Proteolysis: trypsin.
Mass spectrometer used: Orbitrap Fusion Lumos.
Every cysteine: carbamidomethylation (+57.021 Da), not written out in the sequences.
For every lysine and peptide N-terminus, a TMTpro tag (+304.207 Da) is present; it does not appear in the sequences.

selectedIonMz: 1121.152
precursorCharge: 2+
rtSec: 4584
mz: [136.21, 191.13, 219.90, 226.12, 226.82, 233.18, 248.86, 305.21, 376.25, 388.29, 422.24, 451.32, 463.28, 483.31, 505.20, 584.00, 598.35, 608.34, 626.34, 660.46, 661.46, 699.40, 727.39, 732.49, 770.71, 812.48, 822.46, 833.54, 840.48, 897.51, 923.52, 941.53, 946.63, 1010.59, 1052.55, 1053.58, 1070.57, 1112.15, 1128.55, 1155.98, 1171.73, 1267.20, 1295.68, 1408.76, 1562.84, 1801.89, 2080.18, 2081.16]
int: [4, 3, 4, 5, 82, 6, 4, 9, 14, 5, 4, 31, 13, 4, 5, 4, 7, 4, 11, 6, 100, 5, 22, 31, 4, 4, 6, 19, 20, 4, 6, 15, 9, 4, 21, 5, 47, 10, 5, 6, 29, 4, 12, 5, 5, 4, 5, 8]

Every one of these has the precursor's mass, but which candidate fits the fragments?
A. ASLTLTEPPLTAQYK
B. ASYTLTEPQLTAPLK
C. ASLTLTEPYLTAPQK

ASYTLTEPQLTAPLK (B). Series b and y, matched ions: 3 for A, 15 for B and 3 for C.

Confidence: very strong
Fragment matches:
y3: 661.46
b7: 1070.57
y1: 451.32
y4: 732.49
y8: 1171.73
b4: 727.39
b7-H2O: 1052.55
b5: 840.48
y5: 833.54
b6: 941.53
b1: 376.25
b2: 463.28
b9: 1295.68
b3: 626.34
precursor-H2O(2+): 1112.15
y6: 946.63
whole tag: 305.21
a3: 598.35
b5-H2O: 822.46
b6-H2O: 923.52
internal PQ: 226.12
b10: 1408.76
b12-H2O: 1562.84
a4: 699.40
b3-H2O: 608.34
a5: 812.48